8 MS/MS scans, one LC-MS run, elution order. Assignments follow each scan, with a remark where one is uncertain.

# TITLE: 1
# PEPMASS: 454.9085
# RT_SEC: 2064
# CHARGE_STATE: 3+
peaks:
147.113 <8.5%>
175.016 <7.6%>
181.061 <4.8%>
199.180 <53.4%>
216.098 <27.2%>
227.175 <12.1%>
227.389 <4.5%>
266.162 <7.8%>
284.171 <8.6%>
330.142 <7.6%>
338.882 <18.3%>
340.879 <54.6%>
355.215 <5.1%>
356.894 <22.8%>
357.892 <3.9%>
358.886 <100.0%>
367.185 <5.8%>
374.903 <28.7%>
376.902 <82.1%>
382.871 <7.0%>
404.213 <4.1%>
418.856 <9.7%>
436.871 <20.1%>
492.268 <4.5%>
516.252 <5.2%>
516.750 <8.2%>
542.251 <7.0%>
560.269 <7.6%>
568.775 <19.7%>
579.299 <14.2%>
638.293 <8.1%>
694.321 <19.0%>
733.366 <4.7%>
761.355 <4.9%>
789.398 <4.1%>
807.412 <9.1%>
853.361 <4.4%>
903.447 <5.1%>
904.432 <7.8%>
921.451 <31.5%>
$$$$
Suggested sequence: IISQNLDSHAHK, 0.99
Calculated monoisotopic mass: 1361.7052 Da
Share of listed intensity explained: 34%
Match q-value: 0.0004
Order not shown by the fragments: S3-Q4, H9-A10
Ions assigned: 147.113 y1 | 284.171 y2 | 492.268 y4 | 579.299 y5 | 694.321 y6 | 807.412 y7 | 404.213 y7++ | 921.451 y8 | 568.775 y10++ | 227.175 b2 | 266.162 y2-H2O | 789.398 y7-H2O | 903.447 y8-H2O | 904.432 y8-NH3 | 516.252 y9-H2O++ | 516.750 y9-NH3++ | 199.180 a2 | 330.142 int(SQN)

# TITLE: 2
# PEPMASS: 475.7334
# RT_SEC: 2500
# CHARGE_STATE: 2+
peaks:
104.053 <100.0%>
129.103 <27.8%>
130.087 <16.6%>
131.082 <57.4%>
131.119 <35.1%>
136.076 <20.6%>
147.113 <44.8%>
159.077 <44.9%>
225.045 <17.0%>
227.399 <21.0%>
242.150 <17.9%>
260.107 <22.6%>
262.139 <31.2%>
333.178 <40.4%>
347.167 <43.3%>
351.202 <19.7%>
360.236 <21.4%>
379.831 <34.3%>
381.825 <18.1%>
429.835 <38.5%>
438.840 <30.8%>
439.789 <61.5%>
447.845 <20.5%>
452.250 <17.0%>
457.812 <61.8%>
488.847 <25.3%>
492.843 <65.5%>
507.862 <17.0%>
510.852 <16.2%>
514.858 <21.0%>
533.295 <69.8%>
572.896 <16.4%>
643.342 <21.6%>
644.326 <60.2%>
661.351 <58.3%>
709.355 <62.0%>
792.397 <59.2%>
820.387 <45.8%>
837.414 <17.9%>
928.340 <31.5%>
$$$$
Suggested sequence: ASMQSIADK, 0.99
Calculated monoisotopic mass: 949.4539 Da
Share of listed intensity explained: 45%
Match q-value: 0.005
Order not shown by the fragments: A1-S2, S5-I6
Ions assigned: 147.113 y1 | 262.139 y2 | 333.178 y3 | 533.295 y5 | 661.351 y6 | 792.397 y7 | 159.077 b2 | 129.103 y1-H2O | 130.087 y1-NH3 | 643.342 y6-H2O | 644.326 y6-NH3 | 131.082 a2 | 260.107 int(MQ) | 104.053 imm. M

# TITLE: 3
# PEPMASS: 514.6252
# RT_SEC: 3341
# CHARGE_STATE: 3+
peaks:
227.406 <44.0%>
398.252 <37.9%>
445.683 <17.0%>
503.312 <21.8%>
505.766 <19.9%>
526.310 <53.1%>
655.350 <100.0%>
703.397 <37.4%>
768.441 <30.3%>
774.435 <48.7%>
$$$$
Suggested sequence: RVAAQELAEADKIK, 0.90
Calculated monoisotopic mass: 1540.8573 Da
Share of listed intensity explained: 80%
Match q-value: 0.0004
Order not shown by the fragments: R1-A4, E9-A10, D11-K14
Ions assigned: 503.312 y4 | 703.397 y6 | 774.435 y7 | 398.252 b4 | 526.310 b5 | 655.350 b6 | 768.441 b7

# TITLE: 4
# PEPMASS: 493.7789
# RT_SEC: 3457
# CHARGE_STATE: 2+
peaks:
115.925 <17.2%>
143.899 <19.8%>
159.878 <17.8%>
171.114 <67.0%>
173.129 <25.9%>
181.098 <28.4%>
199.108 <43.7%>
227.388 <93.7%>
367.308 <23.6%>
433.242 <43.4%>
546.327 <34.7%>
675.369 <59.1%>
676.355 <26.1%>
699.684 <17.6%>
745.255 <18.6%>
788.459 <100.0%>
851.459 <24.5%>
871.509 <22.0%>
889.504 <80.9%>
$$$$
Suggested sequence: PTLEISQAK, 0.99
Calculated monoisotopic mass: 985.5444 Da
Share of listed intensity explained: 60%
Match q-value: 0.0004
Order not shown by the fragments: S6-K9
Ions assigned: 433.242 y4 | 546.327 y5 | 675.369 y6 | 788.459 y7 | 889.504 y8 | 199.108 b2 | 181.098 b2-H2O | 171.114 a2

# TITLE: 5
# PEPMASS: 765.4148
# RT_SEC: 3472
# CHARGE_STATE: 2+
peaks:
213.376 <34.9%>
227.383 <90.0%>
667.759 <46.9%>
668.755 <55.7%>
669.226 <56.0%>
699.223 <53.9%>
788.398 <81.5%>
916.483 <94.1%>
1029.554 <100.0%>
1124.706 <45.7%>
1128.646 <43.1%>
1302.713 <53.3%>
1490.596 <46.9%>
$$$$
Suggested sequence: LNSSVIKEDNAAIR, 0.90
Calculated monoisotopic mass: 1528.8209 Da
Share of listed intensity explained: 34%
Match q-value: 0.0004
Order not shown by the fragments: L1-N2, V5-I6, E8-R14
Ions assigned: 788.398 y7 | 916.483 y8 | 1128.646 y10 | 1302.713 y12

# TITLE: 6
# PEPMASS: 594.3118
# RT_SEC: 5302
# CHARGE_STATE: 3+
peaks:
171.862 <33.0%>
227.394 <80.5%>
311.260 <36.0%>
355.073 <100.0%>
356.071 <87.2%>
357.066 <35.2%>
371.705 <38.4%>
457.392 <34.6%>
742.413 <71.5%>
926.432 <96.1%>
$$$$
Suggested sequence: RQPISDNDIPDIIER, 0.60 / another sequence or form, 0.40
Ions assigned: 742.413 y6 | 371.705 y6++ | 926.432 b8

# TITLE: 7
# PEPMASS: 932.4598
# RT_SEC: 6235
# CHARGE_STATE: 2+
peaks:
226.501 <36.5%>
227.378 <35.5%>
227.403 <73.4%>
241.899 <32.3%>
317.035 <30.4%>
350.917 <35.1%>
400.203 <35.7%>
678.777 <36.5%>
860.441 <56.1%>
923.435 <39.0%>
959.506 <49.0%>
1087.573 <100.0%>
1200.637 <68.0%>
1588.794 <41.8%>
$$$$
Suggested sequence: QFSDGEIQVNIEESIR, 0.90
Calculated monoisotopic mass: 1862.9010 Da
Share of listed intensity explained: 53%
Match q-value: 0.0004
Order not shown by the fragments: Q1-F2, S3-E6, N10-R16
Ions assigned: 860.441 y7 | 959.506 y8 | 1087.573 y9 | 1200.637 y10 | 1588.794 y14 | 923.435 prec-H2O++

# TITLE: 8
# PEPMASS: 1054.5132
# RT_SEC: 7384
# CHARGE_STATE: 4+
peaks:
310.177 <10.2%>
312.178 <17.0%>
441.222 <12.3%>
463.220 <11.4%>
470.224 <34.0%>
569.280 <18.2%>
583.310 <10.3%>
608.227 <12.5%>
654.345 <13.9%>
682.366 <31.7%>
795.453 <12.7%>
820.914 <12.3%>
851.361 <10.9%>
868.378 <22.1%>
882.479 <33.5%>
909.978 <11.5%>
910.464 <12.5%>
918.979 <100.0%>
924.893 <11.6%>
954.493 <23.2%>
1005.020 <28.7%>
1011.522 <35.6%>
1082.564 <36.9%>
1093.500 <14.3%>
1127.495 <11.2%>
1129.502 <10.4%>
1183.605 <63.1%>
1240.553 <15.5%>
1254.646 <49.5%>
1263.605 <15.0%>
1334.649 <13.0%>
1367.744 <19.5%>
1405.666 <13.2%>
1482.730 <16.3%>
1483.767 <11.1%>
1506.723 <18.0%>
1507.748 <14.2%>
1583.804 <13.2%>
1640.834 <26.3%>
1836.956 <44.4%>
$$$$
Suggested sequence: FISDYNQPISNHM[Oxidation]TSENLVTAPVGTDLATAESILQEHR, 0.98
Calculated monoisotopic mass: 4214.0226 Da
Share of listed intensity explained: 78%
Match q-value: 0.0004
Order not shown by the fragments: F1-D4, Y5-Q7, P8-V19, P22-V23, T25-D26, H37-R38
Ions assigned: 312.178 y2 | 441.222 y3 | 569.280 y4 | 682.366 y5 | 795.453 y6 | 882.479 y7 | 1011.522 y8 | 1082.564 y9 | 1183.605 y10 | 1254.646 y11 | 1367.744 y12 | 1583.804 y14 | 1640.834 y15 | 820.914 y15++ | 1836.956 y17 | 918.979 y17++ | 954.493 y18++ | 1005.020 y19++ | 463.220 b4 | 868.378 b7 | 583.310 y10-H2O++ | 909.978 y17-H2O++ | 910.464 y17-NH3++ | 851.361 b7-NH3 | 470.224 int(PVGTD)

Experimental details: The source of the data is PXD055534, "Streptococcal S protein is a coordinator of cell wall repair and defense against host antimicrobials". The sample under study is from Streptococcus pneumoniae D39. Peptides were produced with trypsin as the protease. Which instrument? Orbitrap Exploris 480.